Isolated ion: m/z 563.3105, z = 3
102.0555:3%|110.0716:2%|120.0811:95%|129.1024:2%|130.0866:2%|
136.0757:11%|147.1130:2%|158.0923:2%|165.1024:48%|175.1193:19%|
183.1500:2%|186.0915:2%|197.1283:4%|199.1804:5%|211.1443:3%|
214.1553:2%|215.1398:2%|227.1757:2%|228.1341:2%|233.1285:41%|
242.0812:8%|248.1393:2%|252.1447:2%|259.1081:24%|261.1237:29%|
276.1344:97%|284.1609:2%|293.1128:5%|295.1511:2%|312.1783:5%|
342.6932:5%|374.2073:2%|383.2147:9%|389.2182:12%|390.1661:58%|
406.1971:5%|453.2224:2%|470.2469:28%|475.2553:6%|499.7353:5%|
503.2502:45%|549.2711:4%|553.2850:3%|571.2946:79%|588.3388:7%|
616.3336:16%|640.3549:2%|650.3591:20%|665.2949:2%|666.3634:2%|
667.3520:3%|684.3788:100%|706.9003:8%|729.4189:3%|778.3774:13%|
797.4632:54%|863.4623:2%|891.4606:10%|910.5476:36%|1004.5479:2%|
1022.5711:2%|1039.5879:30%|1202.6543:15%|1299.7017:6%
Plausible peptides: {"FQIPYELIITSAHR": "99%"}
Chemical formula: C79H122N20O21
Monoisotopic mass: 1686.9093 Da
Backbone bonds with an ion: 12 of 13
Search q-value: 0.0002
From protein: N5-carboxyaminoimidazole ribonucleotide mutase (purE, B9L665)
Residues whose order the peaks leave open: F1-Q2
Ions assigned:
ion	m/z
imm(E)	102.06
imm(H)	110.07
imm(F)	120.08
imm(Y)	136.08
y(1)-NH3	158.09
y(1)	175.12
int IP-CO	183.15
int IT-H2O	197.13
int LI-CO	199.18
int IP	211.14
int IT	215.14
int LI	227.18
int PY-CO	233.13
a(2)	248.14
b(2)-NH3	259.11
int PY	261.12
b(2)	276.13
int YE	293.11
y(2)-NH3	295.15
y(2)	312.18
y(6)++	342.69
int IPY	374.21
y(3)	383.21
b(3)	389.22
int PYE	390.17
int YEL	406.20
y(4)-NH3	453.22
y(4)	470.25
int IPYE	503.25
y(5)-H2O	553.29
y(5)	571.29
int PYELI	616.33
y(11)++	650.36
y(6)-H2O	666.36
y(6)-NH3	667.35
y(6)	684.38
y(12)++	706.90
int PYELII	729.42
b(6)	778.38
y(7)	797.46
a(7)	863.46
b(7)	891.46
y(8)	910.55
b(8)	1004.55
y(9)-NH3	1022.57
y(9)	1039.59
y(10)	1202.65
y(11)	1299.70

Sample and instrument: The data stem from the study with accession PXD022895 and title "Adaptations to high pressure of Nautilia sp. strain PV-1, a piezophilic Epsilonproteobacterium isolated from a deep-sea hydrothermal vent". Organism of origin: Nautilia sp. PV-1. Sample conditions: strain: PV-1; material: cells; genome: NZ_CP026530. Cleaved with trypsin. The measurements were made on Q Exactive HF.